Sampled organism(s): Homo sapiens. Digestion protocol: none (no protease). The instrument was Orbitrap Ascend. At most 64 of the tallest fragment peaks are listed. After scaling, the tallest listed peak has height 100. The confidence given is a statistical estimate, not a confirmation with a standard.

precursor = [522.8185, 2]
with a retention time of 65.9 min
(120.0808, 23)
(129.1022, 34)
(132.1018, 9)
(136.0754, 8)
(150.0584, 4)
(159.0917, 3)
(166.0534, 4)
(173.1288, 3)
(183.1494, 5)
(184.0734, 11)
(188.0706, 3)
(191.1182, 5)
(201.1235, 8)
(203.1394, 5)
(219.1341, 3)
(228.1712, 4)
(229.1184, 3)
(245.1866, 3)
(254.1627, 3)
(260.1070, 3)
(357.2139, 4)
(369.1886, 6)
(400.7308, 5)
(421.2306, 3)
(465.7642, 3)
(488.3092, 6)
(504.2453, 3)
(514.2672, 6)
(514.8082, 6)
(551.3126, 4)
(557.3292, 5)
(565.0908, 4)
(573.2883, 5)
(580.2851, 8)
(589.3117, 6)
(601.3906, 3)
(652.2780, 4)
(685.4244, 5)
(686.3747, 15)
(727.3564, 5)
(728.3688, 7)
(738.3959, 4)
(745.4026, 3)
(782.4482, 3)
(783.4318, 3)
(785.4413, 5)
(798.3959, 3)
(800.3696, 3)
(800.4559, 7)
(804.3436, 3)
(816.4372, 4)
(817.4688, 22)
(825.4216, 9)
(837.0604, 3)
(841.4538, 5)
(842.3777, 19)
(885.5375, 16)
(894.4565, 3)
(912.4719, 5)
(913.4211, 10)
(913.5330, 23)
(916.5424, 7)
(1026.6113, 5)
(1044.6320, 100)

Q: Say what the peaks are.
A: y1 +L = 132.1018; y2 +I = 245.1866; y4 +KD = 488.3092; y5 +I = 601.3906; y7 +SE = 817.4688; y8 +V = 916.5424; b2 +KV = 228.1712; b5 +SEI = 557.3292; b6 +K = 685.4244; b7 +D = 800.4559; b7++ = 400.7308; b8 +I = 913.5330; y6-NH3++ = 357.2139; b7-H2O = 782.4482; b7-NH3 = 783.4318; a8 = 885.5375; precursor = 1044.6320

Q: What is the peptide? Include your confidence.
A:
  KVSEIKDIL, high

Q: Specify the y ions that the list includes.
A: y1, y2, y4, y5, y7 and y8.

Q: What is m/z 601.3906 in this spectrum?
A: m/z: 601.3906 | Ion: y5 | Description: the last 5 residues (IKDIL), charge 1+

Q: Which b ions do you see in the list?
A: b2, b5, b6, b7 and b8.